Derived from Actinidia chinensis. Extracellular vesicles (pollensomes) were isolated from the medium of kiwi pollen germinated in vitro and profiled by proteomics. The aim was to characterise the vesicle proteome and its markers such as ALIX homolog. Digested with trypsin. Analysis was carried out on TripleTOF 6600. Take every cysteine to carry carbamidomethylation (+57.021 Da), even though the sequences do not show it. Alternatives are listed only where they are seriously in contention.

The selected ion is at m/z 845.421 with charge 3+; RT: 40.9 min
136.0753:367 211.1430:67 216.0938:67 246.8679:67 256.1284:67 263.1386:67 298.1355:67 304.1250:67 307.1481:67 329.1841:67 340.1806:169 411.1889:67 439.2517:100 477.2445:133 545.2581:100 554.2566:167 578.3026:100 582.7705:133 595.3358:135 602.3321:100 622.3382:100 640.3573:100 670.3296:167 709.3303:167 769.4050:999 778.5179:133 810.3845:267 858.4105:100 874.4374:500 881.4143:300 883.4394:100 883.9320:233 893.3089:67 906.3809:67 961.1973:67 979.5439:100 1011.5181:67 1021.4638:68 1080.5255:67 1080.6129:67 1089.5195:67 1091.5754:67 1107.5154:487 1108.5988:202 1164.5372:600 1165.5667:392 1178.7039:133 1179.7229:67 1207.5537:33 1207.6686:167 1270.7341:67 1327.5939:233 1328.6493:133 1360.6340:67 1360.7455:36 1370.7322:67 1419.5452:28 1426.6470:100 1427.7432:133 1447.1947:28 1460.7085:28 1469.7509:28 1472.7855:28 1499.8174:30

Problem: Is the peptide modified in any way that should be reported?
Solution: None.

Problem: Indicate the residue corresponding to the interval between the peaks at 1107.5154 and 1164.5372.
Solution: The match is glycine (G): gap 57.0218, residue mass 57.0215.

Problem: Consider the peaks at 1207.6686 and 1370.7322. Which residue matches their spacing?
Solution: The distance between the peaks is 163.0636, which fits the residue mass of tyrosine (Y), 163.0633.

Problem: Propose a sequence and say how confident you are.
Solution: ALGEELGVPLEVYGPEATMTGICK
How sure: very strong, 99%

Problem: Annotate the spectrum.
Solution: 136.0753 is immonium Y | 211.1430 is int PL | 263.1386 is int VY | 307.1481 is y2 | 439.2517 is int VPLE | 477.2445 is y4 | 545.2581 is y10-H2O++ | 554.2566 is y10++ | 578.3026 is y5 | 582.7705 is y11++ | 670.3296 is b7 | 709.3303 is y6 | 769.4050 is b8 | 810.3845 is y7 | 874.4374 is y16-H2O++ | 881.4143 is y8 | 883.4394 is y16++ | 979.5439 is b10 | 1089.5195 is y10-H2O | 1107.5154 is y10 | 1108.5988 is b11 | 1164.5372 is y11 | 1207.6686 is b12 | 1327.5939 is y12 | 1370.7322 is b13 | 1426.6470 is y13 | 1427.7432 is b14

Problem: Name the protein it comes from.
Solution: ATP citrate synthase (CEY00_Acc33174, A0A2R6P4I1), residues 390 to 413 (other genes whose proteins hold it: 1).

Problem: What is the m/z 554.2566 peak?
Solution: The ion y10++ accounts for m/z 554.2566: the last 10 residues (PEATMTGICK), charge 2+.

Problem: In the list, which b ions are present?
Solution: b7, b8, b10, b11, b12, b13 and b14.